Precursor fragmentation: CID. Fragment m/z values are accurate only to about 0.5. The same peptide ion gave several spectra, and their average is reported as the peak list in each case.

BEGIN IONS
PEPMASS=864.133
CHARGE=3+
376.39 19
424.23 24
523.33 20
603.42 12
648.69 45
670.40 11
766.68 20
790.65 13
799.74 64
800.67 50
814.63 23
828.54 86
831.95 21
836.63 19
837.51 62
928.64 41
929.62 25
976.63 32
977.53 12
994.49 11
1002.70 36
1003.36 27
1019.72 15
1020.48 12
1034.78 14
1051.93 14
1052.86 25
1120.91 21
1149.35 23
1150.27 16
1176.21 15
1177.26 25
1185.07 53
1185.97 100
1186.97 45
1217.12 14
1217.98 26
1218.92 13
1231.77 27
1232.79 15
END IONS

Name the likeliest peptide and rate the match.
(+229.16)-GHVFEEM(+15.99)QRPGTPLYNIK(+229.16) [near certain, 99%]

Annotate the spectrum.
376.39 y_1
603.42 y_3
766.68 y_4
976.63 y_6
1231.77 y_9
831.95 y_12(2+)
1034.78 y_15(2+)
424.23 b_2
523.33 b_3
670.40 b_4
928.64 b_6
994.49 b_15(2+)
1051.93 b_16(2+)
799.74 b_5 or b_12-17(2+)
929.62 b_6 13C
977.53 y_6 13C
1232.79 y_9 13C